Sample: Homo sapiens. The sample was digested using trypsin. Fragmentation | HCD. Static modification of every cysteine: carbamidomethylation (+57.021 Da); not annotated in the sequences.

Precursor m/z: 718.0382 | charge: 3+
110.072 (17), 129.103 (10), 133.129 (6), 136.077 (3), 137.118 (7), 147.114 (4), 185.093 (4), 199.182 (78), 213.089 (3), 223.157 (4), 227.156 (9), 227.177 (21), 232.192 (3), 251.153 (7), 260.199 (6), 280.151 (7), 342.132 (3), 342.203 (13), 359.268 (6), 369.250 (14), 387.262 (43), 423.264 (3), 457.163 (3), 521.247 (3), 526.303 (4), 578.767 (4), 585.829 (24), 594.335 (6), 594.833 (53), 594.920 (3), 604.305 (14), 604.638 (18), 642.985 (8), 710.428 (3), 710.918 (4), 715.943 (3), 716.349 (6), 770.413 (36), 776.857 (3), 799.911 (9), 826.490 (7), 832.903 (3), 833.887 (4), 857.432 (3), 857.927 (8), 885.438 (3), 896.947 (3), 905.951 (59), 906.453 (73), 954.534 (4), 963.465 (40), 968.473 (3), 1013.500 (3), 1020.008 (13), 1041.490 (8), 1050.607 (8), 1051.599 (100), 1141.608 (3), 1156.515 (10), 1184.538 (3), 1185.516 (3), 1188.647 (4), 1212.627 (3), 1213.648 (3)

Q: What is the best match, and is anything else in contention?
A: IIDPDEEKAKQDPSYYLK
How sure: firm

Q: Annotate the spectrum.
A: a2 = 199.182, y15 2+ M+1 = 906.453, y15 2+ = 905.951, y16 2+ = 963.465, y6 = 770.413, b2 = 227.177, y15 3+ M+1 = 604.638, y15 3+ = 604.305, y17 2+ = 1020.008, b3 = 342.203, y1-H2O = 129.103, y13 2+ = 799.911, y2 = 260.199, y1 = 147.114, y14 2+ = 857.432, immonium Y = 136.077, y9 = 1141.608, y3 = 423.264, y8 = 1013.500, y10 = 1212.627, y7 = 885.438, internal DPDE = 457.163, internal PDE = 342.132, y15-H2O 2+ = 896.947